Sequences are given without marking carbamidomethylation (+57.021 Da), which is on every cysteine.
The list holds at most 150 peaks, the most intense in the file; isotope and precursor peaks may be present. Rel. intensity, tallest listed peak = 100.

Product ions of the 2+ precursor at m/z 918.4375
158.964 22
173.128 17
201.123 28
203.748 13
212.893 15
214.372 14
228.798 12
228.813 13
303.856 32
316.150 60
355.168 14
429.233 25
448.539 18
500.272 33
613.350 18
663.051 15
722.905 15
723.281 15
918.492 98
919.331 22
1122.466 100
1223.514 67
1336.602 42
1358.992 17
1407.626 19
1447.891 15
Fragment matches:
- 1122.466: y10
- 1223.514: y11
- 1336.602: y12
- 1407.626: y13
- 201.123: b2
- 316.150: b3
- 429.233: b4
- 500.272: b5
- 613.350: b6
- 173.128: a2
Top candidate: SLDIAITPEW(kyn)SDDGNAK
How sure: doubtful
Alternatives: none close

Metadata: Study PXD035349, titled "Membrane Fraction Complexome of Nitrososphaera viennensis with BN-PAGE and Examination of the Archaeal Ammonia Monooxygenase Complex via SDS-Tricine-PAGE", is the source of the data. Source organism: Nitrososphaera viennensis EN76. Recorded for this sample: strain: EN76; material: membrane fraction; medium: freshwater medium with ammonium chloride and pyruvate; setting: continuous bioreactor culture; extract: n-dodecyl-beta-D-maltoside solubilised membrane proteins, gel bands. Proteolytic enzyme: trypsin. Data acquired on Q Exactive HF. These are deconvoluted peaks, so an ion of higher charge, the precursor included, can appear at its 1+ m/z.